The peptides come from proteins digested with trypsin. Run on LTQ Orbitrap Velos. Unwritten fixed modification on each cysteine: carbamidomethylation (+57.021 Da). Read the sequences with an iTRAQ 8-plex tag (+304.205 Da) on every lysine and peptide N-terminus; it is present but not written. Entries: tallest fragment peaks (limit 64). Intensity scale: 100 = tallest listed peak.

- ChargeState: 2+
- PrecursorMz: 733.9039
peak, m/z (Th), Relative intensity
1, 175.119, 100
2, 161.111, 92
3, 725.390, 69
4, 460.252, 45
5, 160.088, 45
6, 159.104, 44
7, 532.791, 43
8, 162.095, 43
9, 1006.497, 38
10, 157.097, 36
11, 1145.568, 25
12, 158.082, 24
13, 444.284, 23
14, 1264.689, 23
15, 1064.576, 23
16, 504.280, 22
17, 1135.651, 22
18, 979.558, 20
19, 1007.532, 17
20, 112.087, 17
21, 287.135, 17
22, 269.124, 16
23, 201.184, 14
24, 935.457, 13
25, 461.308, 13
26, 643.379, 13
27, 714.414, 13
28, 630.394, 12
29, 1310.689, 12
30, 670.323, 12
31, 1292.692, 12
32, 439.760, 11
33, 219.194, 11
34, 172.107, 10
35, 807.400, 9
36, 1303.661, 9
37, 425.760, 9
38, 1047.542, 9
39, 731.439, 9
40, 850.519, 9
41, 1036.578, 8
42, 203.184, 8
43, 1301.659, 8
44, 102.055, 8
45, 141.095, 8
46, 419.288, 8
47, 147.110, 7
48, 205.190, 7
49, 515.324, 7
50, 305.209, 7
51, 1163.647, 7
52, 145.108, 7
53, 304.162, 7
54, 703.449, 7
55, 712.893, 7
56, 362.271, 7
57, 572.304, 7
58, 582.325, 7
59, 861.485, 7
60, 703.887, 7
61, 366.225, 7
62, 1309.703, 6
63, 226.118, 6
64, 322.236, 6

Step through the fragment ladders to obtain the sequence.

The precursor ion at m/z 733.9039 carries charge 2+, so its neutral mass is 1465.793 Da.

y series read C-terminus first; origin at water plus a proton (19.018):
y1 175.119: +156.101 = R
y2 304.162: +129.043 = E
y? 460.252: +156.090 = a gap that fits R, or G + V (order open)
y? 807.400: +347.148 = an unresolved gap
y? 935.457: +128.057 = Q
y? 1006.497: +71.040 = A
From the last y ion to the intact peptide (MH+): 460.30 = R with the terminal +304.21

Reading the b ions from the N-terminus, with a proton (1.007) as the start:
b1 461.308: +460.301 = R with the terminal +304.21
b? 731.439: +270.131 = a gap that fits N + R (order open)
b? 1064.576: +333.137 = a gap that fits F + W (order open)
b? 1163.647: +99.071 = V
b? 1292.692: +129.045 = E
Difference between MH+ less water and the last b ion: 156.10 = R

From b 731.439, y 807.400 and the neutral mass: 71.03 = A
From b 731.439, y 460.252 and the neutral mass: 276.12 = a gap that fits E + F (order open)
From b 1064.576, y 460.252 and the neutral mass: 57.02 = G

From these steps alone: RAQA<gap 276.12>GVER.

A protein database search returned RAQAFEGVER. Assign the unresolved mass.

FE accounts for the 276.12 gap (calc. 276.111).
The whole peptide comes to 1465.794 Da, against 1465.793 measured.

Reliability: 0.99
Fragment assignments: 102.055 is immonium E; 112.087 is immonium R-NH3; 157.097 is GV internal; 175.119 is y1; 287.135 is y2-NH3; 304.162 is y2; 439.760 is b5(2+); 460.252 is y4; 461.308 is b1; 504.280 is b6(2+); 515.324 is b2-NH3; 532.791 is b7(2+); 582.325 is b8(2+); 643.379 is b3-NH3; 703.449 is a4; 714.414 is b4-NH3; 725.390 is precursor-NH3(2+); 731.439 is b4; 807.400 is y7; 861.485 is b5-NH3; 935.457 is y8; 1006.497 is y9; 1036.578 is a7; 1047.542 is b7-NH3; 1064.576 is b7; 1135.651 is a8; 1163.647 is b8; 1264.689 is a9; 1292.692 is b9